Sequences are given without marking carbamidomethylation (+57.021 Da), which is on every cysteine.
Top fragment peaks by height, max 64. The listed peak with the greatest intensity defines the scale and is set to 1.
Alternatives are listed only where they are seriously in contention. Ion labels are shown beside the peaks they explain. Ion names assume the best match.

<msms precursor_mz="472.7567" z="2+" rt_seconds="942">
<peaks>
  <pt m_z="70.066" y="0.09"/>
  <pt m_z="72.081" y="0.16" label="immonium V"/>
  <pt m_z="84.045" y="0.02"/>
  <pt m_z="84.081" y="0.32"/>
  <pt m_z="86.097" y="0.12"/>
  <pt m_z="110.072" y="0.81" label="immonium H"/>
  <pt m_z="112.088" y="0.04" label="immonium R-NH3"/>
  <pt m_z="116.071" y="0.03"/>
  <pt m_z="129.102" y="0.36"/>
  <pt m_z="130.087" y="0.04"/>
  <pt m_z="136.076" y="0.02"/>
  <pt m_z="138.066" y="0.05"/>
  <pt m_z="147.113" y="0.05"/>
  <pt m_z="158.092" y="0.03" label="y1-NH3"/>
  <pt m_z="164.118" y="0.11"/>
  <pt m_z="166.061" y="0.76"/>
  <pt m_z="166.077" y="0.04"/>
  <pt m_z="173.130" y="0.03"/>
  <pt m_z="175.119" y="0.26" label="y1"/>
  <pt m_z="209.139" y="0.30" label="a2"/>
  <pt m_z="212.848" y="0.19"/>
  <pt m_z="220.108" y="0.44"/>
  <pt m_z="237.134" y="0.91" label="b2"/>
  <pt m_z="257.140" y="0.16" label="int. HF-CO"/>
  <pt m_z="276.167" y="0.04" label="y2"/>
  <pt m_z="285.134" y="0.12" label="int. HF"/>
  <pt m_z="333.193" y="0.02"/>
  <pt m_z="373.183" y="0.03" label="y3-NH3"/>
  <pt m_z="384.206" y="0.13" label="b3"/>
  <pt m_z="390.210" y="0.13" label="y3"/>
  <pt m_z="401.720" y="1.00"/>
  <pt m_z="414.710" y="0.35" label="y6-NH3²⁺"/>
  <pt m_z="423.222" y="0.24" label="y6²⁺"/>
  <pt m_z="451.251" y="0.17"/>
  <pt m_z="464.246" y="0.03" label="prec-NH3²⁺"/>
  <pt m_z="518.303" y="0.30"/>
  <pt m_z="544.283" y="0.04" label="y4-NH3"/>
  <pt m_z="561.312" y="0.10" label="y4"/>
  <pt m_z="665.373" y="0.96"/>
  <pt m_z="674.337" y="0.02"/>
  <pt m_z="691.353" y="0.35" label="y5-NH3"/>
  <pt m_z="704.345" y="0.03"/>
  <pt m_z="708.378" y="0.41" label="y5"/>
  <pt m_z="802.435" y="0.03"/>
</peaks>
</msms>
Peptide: VHFK(carb)NTR (0.90)
PTMs: carbamylation on K4 | Explained intensity: 47% | Cleavages seen: 6 of 6 | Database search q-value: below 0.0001 | Neutral mass: 943.499 Da

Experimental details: The sample was prepared from Dreissena polymorpha. The protein sample was treated with trypsin for digestion. Spectra were acquired on Q Exactive HF.